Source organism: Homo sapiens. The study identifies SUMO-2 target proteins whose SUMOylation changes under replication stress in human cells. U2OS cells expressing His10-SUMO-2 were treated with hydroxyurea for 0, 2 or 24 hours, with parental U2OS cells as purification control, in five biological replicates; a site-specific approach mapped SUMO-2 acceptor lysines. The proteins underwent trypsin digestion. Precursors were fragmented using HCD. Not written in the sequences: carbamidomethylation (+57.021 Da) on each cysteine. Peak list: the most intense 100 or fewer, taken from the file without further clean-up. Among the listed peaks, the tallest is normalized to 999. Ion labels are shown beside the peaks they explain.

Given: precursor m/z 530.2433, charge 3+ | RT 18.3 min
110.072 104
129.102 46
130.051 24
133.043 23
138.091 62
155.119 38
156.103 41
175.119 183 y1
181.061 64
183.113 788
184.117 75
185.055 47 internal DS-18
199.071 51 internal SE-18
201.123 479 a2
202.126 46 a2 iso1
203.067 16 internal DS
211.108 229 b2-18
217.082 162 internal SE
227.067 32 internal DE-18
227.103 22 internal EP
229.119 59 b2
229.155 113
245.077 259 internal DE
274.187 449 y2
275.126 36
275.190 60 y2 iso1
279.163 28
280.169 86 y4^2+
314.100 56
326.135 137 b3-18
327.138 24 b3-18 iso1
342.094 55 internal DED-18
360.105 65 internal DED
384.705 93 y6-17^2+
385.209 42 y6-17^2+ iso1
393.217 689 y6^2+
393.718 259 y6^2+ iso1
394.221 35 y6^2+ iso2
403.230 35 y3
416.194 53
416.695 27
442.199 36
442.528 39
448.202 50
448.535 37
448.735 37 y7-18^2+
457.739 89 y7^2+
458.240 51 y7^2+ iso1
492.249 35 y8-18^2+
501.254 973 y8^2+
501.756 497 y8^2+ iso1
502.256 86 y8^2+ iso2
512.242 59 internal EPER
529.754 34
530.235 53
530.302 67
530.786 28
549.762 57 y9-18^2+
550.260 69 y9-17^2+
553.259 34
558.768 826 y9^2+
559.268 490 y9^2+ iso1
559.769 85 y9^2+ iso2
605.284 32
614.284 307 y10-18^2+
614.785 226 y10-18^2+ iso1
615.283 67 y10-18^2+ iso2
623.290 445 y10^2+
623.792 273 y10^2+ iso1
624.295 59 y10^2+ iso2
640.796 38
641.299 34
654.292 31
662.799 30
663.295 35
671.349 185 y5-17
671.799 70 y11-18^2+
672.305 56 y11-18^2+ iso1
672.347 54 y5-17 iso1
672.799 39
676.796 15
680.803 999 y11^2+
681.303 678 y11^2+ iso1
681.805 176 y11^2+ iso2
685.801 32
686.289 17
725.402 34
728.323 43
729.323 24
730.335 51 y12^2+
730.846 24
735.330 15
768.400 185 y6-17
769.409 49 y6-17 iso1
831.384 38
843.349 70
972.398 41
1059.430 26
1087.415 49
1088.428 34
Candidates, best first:
1. EVDEDSEPEREVR (99%)
PTMs: none; Theoretical neutral mass: 1587.7013 Da; Precursor error: +4.3 ppm; Matched intensity: 80%; From protein: Ubiquitin carboxyl-terminal hydrolase 39 (USP39, Q53GS9); Organism: Homo sapiens; Residues the ladder does not order: P8-E9